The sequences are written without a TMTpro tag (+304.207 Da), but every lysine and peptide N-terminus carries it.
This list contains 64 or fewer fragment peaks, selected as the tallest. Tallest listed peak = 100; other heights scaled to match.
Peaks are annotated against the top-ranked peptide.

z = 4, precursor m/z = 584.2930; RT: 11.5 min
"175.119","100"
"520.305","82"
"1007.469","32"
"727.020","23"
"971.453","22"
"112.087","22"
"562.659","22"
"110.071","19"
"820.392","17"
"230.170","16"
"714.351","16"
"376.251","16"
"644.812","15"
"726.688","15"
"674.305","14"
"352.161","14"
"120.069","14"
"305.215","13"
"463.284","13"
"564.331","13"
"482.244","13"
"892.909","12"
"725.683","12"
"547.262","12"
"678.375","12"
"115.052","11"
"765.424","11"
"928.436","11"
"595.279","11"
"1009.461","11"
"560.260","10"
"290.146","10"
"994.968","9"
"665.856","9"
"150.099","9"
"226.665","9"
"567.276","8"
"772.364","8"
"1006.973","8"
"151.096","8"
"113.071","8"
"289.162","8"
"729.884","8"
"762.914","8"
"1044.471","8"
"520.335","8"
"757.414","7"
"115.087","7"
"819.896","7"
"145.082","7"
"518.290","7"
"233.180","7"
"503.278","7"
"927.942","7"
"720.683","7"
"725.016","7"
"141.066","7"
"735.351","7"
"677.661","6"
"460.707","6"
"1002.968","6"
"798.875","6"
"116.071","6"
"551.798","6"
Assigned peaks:
175.119,y1
290.146,y2
595.279,y11²⁺
644.812,y12²⁺
482.244,y13³⁺
376.251,b1
463.284,b2
564.331,b3
678.375,b4
665.856,b10²⁺
729.884,b12²⁺
720.683,b18³⁺
560.260,y4-NH3
674.305,y5-NH3
1044.471,y10-NH3
714.351,y13-NH3²⁺
819.896,y15-H2O²⁺
820.392,y15-NH3²⁺
927.942,y17-NH3²⁺
971.453,y18-NH3²⁺
757.414,b5-H2O
112.087,imm(R-NH3)
305.215,cleaved tag
928.436,y17-NH3²⁺ isotope
Rank 1: ASTNPDRVQGAGGQNMRDR
P(correct): 0.99
Chemical formula: C86[13C]7H157N33[15N]2O33S
Error: -6.4 ppm
Intensity explained: 44%
Bonds covered: 11 of 18
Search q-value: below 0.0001
Observed mass: 2333.143 Da
Residues whose order the peaks leave open: P5-D6, Q9-G10, A11-G12, G13-R17

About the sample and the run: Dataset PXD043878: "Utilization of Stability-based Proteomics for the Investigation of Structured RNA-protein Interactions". Sample organism: Homo sapiens. The protease used was trypsin. The peptide ions were fragmented by HCD; the mass spectrometer was Orbitrap Exploris 480.